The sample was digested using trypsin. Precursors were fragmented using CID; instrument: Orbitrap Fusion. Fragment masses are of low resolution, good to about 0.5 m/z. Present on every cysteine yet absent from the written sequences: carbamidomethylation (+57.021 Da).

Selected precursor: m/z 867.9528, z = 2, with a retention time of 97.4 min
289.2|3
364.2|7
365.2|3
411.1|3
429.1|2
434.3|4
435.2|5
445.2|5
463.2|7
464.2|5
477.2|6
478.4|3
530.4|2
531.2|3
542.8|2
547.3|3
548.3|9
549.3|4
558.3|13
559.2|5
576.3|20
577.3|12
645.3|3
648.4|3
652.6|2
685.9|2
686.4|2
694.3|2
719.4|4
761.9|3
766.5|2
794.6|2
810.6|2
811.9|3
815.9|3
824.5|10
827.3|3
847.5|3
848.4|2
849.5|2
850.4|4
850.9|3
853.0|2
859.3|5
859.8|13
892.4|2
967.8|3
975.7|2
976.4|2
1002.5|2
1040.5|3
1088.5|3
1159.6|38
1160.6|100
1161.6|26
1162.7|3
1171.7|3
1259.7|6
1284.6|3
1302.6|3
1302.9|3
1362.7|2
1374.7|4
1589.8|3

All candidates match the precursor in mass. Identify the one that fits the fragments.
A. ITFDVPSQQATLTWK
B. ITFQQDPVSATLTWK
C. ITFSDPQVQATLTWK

A = ITFDVPSQQATLTWK. b and y ions matched in the spectrum: 10 for A, 7 for B and 7 for C.

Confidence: almost certain
Assignments:
434.3 → y3
477.2 → b4
530.4 → y4-NH3
547.3 → y4
548.3 → a5
558.3 → b5-H2O
559.2 → b5-H2O M+1
576.3 → b5
645.3 → a6
648.4 → y5
719.4 → y6
847.5 → y7
859.8 → precursor-NH3++
975.7 → y8
1159.6 → y10
1160.6 → a11
1171.7 → b11-NH3
1284.6 → b12-NH3
1374.7 → a13